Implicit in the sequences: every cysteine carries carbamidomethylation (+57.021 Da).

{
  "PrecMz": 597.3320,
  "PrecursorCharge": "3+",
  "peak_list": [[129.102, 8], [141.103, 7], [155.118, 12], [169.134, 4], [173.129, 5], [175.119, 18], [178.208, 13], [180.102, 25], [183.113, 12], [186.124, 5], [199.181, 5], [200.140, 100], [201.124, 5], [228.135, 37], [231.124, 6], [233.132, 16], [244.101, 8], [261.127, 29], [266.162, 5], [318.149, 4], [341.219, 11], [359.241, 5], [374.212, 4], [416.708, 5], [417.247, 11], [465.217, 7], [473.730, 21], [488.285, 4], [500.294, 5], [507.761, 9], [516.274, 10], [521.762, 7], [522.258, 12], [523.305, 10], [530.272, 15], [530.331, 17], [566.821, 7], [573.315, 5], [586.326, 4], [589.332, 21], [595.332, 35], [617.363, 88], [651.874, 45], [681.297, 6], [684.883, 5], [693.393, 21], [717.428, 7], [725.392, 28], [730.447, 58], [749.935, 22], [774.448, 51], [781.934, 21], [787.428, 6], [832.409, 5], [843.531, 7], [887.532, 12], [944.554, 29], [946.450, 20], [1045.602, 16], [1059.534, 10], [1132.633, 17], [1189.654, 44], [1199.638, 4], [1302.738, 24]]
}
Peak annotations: 175.119: y1, 186.124: int(GK), 200.140: a2, 228.135: b2, 233.132: int(IM(ox)-CO), 261.127: int(IM(ox)), 318.149: int(M(ox)IG), 341.219: b3, 359.241: y3, 374.212: int(IIM(ox)), 488.285: y4, 523.305: y10 2+, 566.821: y11 2+, 586.326: y12-H2O 2+, 589.332: y5, 595.332: y12 2+, 693.393: y14-CH4SO 2+, 717.428: y6, 725.392: y14 2+, 749.935: y15-CH4SO 2+, 774.448: y7, 781.934: y15 2+, 887.532: y8, 944.554: y9, 1045.602: y10, 1132.633: y11, 1189.654: y12
Peptide matches: {"NIIM(ox)IGSTGIGKTEIAR": 0.99}
Modifications: oxidation on M4
Formula: C76H136N22O25S
Neutral mass: 1788.974 Da
Residues the ladder does not order: N1-I2, M4-I5, I15-A16

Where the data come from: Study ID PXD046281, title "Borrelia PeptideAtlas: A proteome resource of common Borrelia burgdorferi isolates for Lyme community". Derived from Borreliella burgdorferi. The sample: run type: fraction series; strain: B31-5A4; extract: total proteome, high pH reversed-phase fractionation; fraction: fraction 12.